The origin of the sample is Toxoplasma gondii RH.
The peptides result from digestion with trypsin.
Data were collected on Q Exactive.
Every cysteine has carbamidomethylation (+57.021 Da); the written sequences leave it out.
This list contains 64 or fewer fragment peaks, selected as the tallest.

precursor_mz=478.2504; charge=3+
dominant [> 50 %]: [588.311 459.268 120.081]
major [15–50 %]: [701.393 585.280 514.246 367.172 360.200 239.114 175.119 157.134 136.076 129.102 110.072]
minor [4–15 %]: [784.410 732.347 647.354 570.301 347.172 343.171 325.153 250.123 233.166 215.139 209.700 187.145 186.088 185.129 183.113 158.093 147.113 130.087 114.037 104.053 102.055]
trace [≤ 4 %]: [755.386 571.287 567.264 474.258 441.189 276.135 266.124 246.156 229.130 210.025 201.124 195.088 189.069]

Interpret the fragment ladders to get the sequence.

The precursor m/z of 478.2504 at charge 3+ translates to a neutral mass of 1431.729 Da.

Beginning at water plus a proton (19.018), read the y ions from the C-terminus:
y1 175.119: +156.101 = R
y2 246.156: +71.037 = A
y3 360.200: +114.044 = N
y4 459.268: +99.068 = V
y5 588.311: +129.043 = E
y6 701.393: +113.082 = L/I
Remaining mass between the last y ion and MH+: 731.34 = an unresolved gap

From a start of one proton (1.007), the b ions read from the N-terminal end:
b2 239.114: +238.107 = maybe H + T; order not shown
b3 367.172: +128.058 = Q
b4 514.246: +147.074 = F
b5 585.280: +71.034 = A
b6 732.347: +147.067 = F

From these steps alone: <gap 238.107>QFAFLEVNAR. L is written for L/I.

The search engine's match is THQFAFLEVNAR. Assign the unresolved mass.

- TH: calculated 238.107, observed 238.107
The whole peptide comes to 1431.726 Da, against 1431.729 measured.

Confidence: very strong, 99%
Assigned peaks: 102.055 E immonium; 110.072 H immonium; 120.081 F immonium; 158.093 y1-NH3; 175.119 y1; 186.088 internal NA; 229.130 y2-NH3; 239.114 b2; 246.156 y2; 266.124 internal HQ; 276.135 internal QF; 343.171 y3-NH3; 347.172 internal QFA; 360.200 y3; 367.172 b3; 459.268 y4; 514.246 b4; 567.264 b5-H2O; 570.301 y5-H2O; 571.287 y5-NH3; 585.280 b5; 588.311 y5; 701.393 y6; 732.347 b6